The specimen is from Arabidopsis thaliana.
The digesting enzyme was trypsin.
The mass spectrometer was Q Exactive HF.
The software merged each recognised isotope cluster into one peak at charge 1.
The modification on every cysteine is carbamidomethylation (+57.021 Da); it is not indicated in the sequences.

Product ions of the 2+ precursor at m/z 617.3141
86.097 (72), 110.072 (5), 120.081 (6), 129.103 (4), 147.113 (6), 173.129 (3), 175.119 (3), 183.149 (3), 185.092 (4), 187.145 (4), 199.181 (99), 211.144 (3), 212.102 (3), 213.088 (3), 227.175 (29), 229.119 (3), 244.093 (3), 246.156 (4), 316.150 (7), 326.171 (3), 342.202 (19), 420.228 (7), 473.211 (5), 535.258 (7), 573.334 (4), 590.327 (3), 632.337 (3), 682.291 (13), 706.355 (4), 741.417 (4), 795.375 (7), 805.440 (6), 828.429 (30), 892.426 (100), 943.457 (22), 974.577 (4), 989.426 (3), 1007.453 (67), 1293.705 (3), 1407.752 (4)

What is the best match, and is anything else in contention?
LIDPLM[Oxidation]DCLK, probability 99%

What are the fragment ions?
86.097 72 immonium L/I
110.072 5 ?
120.081 6 ?
129.103 4 y1-H2O
147.113 6 y1
173.129 3 ?
175.119 3 ?
183.149 3 internal PL-CO
185.092 4 internal DP-CO
187.145 4 ?
199.181 99 a2
211.144 3 internal PL
212.102 3 ?
213.088 3 internal DP
227.175 29 b2
229.119 3 internal ID
244.093 3 ?
246.156 4 ?
316.150 7 ?
326.171 3 internal IDP
342.202 19 b3
420.228 7 y3
473.211 5 ?
535.258 7 y4
573.334 4 ?
590.327 3 ?
632.337 3 ?
682.291 13 y5
706.355 4 ?
741.417 4 ?
795.375 7 y6
805.440 6 ?
828.429 30 y7-CH4SO
892.426 100 y7
943.457 22 y8-CH4SO
974.577 4 ?
989.426 3 ?
1007.453 67 y8
1293.705 3 ?
1407.752 4 ?

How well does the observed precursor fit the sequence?
The calculated value is m/z 617.3145, and the resulting error is -0.7 ppm.

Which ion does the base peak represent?
Peak at m/z 892.426, assigned y7: the last 7 residues (PLMDCLK), charge 1+.

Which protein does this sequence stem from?
Phenylalanine ammonia-lyase 2 (PAL2, P45724), residues 698 to 707 (not unique: other genes encoding it, 2).